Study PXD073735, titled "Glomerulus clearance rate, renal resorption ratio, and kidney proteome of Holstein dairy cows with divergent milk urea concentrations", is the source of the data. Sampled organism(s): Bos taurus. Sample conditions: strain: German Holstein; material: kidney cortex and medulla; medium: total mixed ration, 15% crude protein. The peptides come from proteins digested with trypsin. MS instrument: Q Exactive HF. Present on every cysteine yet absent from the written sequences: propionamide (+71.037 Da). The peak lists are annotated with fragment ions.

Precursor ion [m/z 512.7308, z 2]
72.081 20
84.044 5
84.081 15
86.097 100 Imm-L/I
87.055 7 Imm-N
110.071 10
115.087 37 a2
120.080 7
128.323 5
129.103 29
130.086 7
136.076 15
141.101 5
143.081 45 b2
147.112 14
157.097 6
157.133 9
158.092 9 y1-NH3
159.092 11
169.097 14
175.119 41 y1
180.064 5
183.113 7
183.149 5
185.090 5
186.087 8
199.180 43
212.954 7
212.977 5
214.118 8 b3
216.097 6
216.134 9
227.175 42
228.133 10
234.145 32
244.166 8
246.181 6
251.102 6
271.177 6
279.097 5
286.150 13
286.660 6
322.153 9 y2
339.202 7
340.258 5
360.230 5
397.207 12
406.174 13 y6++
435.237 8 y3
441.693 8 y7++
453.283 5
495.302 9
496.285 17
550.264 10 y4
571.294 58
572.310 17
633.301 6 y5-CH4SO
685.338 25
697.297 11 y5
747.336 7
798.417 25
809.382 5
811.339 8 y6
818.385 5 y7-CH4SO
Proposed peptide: AAANM[+15.9949]DLM[+15.9949]R, 99%
Mods: oxidation on M5 and oxidation on M8
Chemical formula: C39H69N13O15S2
Mass error: -0.7 ppm
Intensity explained: 35%
Bonds covered: 7 of 8
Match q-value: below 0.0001
Neutral mass: 1023.447 Da